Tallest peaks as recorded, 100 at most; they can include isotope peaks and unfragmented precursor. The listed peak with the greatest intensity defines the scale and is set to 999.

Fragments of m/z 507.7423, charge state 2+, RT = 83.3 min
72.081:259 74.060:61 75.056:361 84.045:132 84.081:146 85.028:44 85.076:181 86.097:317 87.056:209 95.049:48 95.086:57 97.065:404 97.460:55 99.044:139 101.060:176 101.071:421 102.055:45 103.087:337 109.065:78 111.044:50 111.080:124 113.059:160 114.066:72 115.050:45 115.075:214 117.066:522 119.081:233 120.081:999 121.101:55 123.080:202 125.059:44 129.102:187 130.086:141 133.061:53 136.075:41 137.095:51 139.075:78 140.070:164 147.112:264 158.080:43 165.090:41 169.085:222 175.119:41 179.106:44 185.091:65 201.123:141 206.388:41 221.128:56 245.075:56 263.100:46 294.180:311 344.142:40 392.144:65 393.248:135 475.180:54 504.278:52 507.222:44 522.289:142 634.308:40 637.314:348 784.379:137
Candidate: ETFDEVFK (0.99)
PTMs: none; Elemental formula: C47H67N9O16; Error: -0.5 ppm; Share of listed intensity explained: 38%; Backbone bonds with an ion: 6 of 7; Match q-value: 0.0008; Stretches of unproven order: E1-T2
Explained peaks: Imm-F at 120.081 | y(5) at 637.314 | y(2) at 294.180 | y(1) at 147.112 | Imm-V at 72.081 | y(1)-H2O at 129.102 | Imm-K-NH3 at 84.081 | y(4) at 522.289 | y(1)-NH3 at 130.086 | y(6) at 784.379 | y(3) at 393.248 | Imm-E-H2O at 84.045 | FDE internal at 392.144 | Imm-T at 74.060 | b(4)-H2O at 475.180 | y(4)-H2O at 504.278 | a(1) at 102.055 | DEV internal at 344.142

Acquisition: Biological source: Chlamydomonas reinhardtii. Sample details: material: soluble secretome of mating gametes; extract: SDS-PAGE gel slice, tryptic digest. The digesting enzyme was trypsin. These spectra were measured on Orbitrap Fusion.